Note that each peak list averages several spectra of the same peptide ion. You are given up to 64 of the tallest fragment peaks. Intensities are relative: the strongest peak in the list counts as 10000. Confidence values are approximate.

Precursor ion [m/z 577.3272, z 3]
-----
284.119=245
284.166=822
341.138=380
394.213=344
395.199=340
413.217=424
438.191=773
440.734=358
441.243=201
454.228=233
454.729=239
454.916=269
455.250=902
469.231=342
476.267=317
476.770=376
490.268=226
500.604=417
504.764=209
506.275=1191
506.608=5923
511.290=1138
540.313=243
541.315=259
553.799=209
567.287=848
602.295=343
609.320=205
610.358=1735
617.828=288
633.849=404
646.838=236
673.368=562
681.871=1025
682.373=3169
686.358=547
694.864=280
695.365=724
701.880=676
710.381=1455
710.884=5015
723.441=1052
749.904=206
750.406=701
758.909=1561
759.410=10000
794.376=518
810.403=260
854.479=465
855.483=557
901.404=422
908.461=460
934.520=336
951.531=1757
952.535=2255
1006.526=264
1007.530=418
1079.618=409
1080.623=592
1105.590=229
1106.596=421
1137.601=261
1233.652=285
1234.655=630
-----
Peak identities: [(284.119, "internal PGE"), (284.166, "y2"), (395.199, "y3-H2O"), (413.217, "y3"), (438.191, "internal PGPGE"), (476.770, "y8^2+"), (506.608, "y14^3+"), (633.849, "y11^2+"), (673.368, "y12-H2O^2+"), (682.373, "y12^2+"), (701.880, "y13-H2O^2+"), (710.884, "y13^2+"), (750.406, "y14-H2O^2+"), (759.410, "y14^2+"), (855.483, "y7"), (952.535, "y8"), (1006.526, "b10"), (1080.623, "y9")]
Rank 1: VIPGPGEKPMIVVQ[Deamidated]HK, confident, 99%
Chemical formula: C79H132N20O21S
Theoretical neutral mass: 1728.9597 Da
Explained intensity: 57%
Cleavages seen: 10 of 15
Order not shown by the fragments: V1-I2, G6-E7, I11-V13, H15-K16

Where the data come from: Organism of origin: Zea mays. Ions fragmented via CID.